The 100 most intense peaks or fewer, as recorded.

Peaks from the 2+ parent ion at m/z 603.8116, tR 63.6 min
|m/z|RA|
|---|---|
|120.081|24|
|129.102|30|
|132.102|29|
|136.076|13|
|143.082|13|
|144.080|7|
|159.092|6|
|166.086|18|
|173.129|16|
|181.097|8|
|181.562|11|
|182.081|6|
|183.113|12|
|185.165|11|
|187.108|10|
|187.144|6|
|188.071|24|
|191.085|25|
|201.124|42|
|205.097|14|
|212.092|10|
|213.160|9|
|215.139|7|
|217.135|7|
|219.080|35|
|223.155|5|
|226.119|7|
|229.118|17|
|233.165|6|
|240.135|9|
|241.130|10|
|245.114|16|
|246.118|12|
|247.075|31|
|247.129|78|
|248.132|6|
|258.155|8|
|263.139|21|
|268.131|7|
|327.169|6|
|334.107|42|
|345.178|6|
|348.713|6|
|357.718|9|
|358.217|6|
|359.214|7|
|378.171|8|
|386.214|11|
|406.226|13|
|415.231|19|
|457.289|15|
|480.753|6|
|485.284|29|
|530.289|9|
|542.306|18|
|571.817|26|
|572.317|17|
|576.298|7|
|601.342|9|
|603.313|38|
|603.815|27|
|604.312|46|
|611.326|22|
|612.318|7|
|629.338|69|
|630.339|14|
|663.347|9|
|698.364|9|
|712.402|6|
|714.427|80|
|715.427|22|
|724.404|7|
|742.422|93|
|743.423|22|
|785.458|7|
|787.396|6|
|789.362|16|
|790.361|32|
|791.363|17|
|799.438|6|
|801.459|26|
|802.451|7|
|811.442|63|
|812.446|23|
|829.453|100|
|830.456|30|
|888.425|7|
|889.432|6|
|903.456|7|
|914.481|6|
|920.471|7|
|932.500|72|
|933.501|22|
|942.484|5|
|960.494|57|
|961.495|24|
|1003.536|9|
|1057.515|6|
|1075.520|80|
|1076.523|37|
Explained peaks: y1 +L = 132.102, y2 +D = 247.129, y3 +M = 378.171, b2 +TR = 258.155, b3 +Q = 386.214, b4 +V = 485.284, b5 +G = 542.306, b6 +S = 629.338, b7 +I = 742.422, b8 +S = 829.453, b8^2 = 415.231, b9 +M = 960.494, b9^2 = 480.753, b10 +D = 1075.520, y2-18 = 229.118, b2-17 = 241.130, b5-17^2 = 263.139, b6-18 = 611.326, b8-18 = 811.442, b8-18^2 = 406.226, b9-18 = 942.484, b10-18 = 1057.515, a4 = 457.289, a6 = 601.342, a7 = 714.427, a8 = 801.459, a9 = 932.500, parent^2 = 603.815, internal-SI-28 = 173.129, internal-SI-18 = 183.113, internal-SM-28 = 191.085, internal-SI = 201.124, internal-SM = 219.080, internal-MD = 247.075, internal-SMD = 334.107, internal-GSIS = 345.178, y2 iso1 = 248.132, b6 iso1 = 630.339, a7 iso1 = 715.427, b7 iso1 = 743.423, b8-18 iso1 = 812.446, b8 iso1 = 830.456, a9 iso1 = 933.501, b9 iso1 = 961.495, b10 iso1 = 1076.523
Assignment: TRQVGSISMDL
Confidence in the match: 99%
Monoisotopic mass: 1205.6074 Da | Matched intensity: 69% | Cleavages seen: 9 of 10 | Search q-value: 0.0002 | Protein: AP-1 complex subunit beta-1 (AP1B1, Q10567) | Position in protein: 739-749 | Organism: Homo sapiens | Order taken from the database: T1-R2

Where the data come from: organism=Homo sapiens. Digestion: chymotrypsin. Tandem mass spectra were obtained on Orbitrap Eclipse by means of HCD fragmentation.